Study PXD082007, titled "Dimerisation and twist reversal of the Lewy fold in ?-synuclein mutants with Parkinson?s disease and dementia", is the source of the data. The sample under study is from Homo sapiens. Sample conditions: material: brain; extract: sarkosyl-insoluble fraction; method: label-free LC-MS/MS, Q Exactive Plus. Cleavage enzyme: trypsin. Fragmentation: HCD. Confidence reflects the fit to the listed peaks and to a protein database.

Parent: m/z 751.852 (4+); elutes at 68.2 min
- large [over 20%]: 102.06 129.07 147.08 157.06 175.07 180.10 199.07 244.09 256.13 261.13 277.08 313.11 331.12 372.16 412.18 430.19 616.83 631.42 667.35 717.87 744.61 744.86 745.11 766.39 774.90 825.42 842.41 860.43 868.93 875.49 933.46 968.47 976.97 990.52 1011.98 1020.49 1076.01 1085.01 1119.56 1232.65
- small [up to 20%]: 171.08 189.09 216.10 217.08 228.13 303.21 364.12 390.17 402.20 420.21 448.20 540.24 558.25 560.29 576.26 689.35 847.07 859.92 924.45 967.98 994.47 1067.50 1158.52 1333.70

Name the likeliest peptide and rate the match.
SSSSVQLM[Oxidation]ESSESTNTTIEDEDTKVRK - very high

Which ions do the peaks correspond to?
y2 +RK 303.21
y5 +TKV 631.42
y7 +ED 875.49
y8 +D 990.52
y9 +E 1119.56
y9++ 560.29
y10 +I 1232.65
y10++ 616.83
y11 +T 1333.70
y11++ 667.35
y12++ +T 717.87
y13++ +N 774.90
y14++ +T 825.42
y15++ +S 868.93
y16++ +E 933.46
y17++ +S 976.97
y18++ +S 1020.49
y19++ +E 1085.01
y20++ +M[Oxidation] 1158.52
b2 +SS 175.07
b5 +SSV 448.20
b6 +Q 576.26
b7 +L 689.35
y13-NH3++ 766.39
y15-H2O++ 859.92
y15-NH3++ 860.43
y16-H2O++ 924.45
y17-H2O++ 967.98
y17-NH3++ 968.47
y18-NH3++ 1011.98
y19-H2O++ 1076.01
b2-H2O 157.06
b3-H2O 244.09
b4-H2O 331.12
b5-H2O 430.19
b6-H2O 558.25
a2 147.08
a5 420.21
internal ST-H2O 171.08
internal ST 189.09
internal ES-H2O 199.07
internal TN 216.10
internal ES 217.08
internal VQ 228.13
internal LM[Oxidation] 261.13
internal M[Oxidation]E 277.08
internal M[Oxidation]ES 364.12
internal LM[Oxidation]E-H2O 372.16
internal LM[Oxidation]E 390.17
internal SSVQ 402.20
imm E 102.06

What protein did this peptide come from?
Isoform B of Calcium/calmodulin-dependent protein kinase type II subunit alpha (CAMK2A, Q9UQM7-2), residues 332 to 358.

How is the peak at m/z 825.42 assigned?
m/z 825.42 is y14++: the last 14 residues (TNTTIEDEDTKVRK), charge 2+.

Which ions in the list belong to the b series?
b2, b5, b6 and b7.

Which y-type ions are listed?
y2, y5, y7, y8, y9, y10, y11, y12, y13, y14, y15, y16, y17, y18, y19 and y20.